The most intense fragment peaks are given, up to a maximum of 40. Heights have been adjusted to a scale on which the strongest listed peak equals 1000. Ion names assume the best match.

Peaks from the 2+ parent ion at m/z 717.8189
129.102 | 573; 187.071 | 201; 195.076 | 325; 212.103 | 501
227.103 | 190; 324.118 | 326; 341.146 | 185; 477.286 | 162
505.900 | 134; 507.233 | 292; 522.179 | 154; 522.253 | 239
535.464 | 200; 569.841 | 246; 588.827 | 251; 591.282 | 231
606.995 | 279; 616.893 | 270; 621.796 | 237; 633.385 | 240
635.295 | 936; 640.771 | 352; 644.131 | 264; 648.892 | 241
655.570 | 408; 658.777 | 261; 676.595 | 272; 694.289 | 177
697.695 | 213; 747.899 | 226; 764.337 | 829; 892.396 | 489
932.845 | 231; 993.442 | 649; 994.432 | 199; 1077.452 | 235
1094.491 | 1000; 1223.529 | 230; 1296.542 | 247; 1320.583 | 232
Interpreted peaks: 187.071: internal-EG, 195.076: b2-NH3, 212.103: b2, 227.103: internal-PE, 324.118: b3-NH3, 341.146: b3, 507.233: y4, 635.295: y6, 764.337: y7, 892.396: y8, 993.442: y9, 1094.491: y10, 1223.529: y11, 1320.583: y12
ID: NPETTQEGAC(+71.04)ASR (prob. 70%)
Precursor neutral mass: 1433.623 Da

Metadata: Taxon: Trypanosoma brucei. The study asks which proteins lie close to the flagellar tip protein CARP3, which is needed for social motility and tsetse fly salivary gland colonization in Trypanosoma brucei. Sample conditions: material: cells; time: bloodstream form. For digestion, trypsin was used. Analysis was carried out on Q Exactive. The software merged each recognised isotope cluster into one peak at charge 1.